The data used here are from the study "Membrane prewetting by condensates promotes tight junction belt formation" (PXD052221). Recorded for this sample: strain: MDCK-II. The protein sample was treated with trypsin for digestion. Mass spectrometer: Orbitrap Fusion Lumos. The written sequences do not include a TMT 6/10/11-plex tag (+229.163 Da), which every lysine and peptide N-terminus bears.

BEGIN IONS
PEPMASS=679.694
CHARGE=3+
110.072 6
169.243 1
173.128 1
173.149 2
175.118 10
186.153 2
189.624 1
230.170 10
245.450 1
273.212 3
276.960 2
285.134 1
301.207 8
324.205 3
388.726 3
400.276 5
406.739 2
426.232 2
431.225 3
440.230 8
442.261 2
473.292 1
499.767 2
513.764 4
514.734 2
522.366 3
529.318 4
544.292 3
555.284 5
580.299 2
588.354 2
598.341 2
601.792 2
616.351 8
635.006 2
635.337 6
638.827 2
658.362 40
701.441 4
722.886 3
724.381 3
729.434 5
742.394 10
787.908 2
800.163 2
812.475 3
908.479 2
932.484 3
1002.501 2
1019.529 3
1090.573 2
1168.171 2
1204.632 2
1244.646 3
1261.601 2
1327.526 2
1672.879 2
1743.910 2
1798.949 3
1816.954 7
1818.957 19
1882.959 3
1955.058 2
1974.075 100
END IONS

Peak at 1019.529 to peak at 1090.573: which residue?
Gap of 71.044 observed, consistent with residue mass 71.037 for alanine (A).

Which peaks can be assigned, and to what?
* 175.118 = y1
* 230.170 = intact tag
* 273.212 = a1
* 301.207 = b1
* 324.205 = y3 2+
* 388.726 = y4 2+
* 400.276 = b2
* 529.318 = b3
* 588.354 = a4
* 598.341 = b4-H2O
* 616.351 = b4
* 658.362 = precursor-CH4SO 3+
* 701.441 = a5
* 729.434 = b5
* 812.475 = b6-CH4SO
* 1002.501 = y6-NH3
* 1019.529 = y6
* 1090.573 = y7
* 1244.646 = y9-CH4SO
* 1672.879 = y13-CH4SO
* 1798.949 = b13-CH4SO

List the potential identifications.
AVESLM(ox)AANEEKDR (prob. 0.99)

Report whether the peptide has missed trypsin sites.
1 found, after K12.

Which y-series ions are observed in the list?
y1, y3, y4, y6 and y7.